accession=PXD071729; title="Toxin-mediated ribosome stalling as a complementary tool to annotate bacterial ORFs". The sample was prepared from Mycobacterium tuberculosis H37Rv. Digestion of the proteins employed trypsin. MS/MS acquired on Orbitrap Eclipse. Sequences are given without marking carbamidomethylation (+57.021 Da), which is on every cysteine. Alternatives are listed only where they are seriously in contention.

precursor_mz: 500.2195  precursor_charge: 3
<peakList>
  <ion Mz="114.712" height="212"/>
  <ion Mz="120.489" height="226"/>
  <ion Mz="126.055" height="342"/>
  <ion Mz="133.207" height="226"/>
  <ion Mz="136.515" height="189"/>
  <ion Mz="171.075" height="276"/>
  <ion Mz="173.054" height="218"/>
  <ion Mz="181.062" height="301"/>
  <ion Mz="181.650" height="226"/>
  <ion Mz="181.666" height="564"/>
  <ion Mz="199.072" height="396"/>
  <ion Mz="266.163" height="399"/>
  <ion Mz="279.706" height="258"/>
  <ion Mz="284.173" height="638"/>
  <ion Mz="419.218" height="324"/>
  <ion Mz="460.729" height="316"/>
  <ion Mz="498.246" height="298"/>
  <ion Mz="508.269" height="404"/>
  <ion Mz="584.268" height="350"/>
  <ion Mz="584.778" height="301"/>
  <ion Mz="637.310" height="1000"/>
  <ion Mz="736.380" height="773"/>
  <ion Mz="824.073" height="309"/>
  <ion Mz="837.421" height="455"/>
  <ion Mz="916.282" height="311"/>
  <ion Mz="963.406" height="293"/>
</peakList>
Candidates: {"ESDGDGTTVESHHK": "99%"}
Calculated mass: 1497.6332 Da; Precursor error: +2.3 ppm; Intensity explained: 56%; Protein's organism: Mycobacterium tuberculosis; Order not shown by the fragments: E1-D3, G4-D5, G6-T7, S11-H12, H13-K14
Annotation:
mz,ion
199.072,b2-H2O
266.163,y2-H2O
284.173,y2
419.218,y7(2+)
460.729,y8-H2O(2+)
498.246,y9(2+)
508.269,y4
584.268,y11(2+)
637.310,y5
736.380,y6
837.421,y7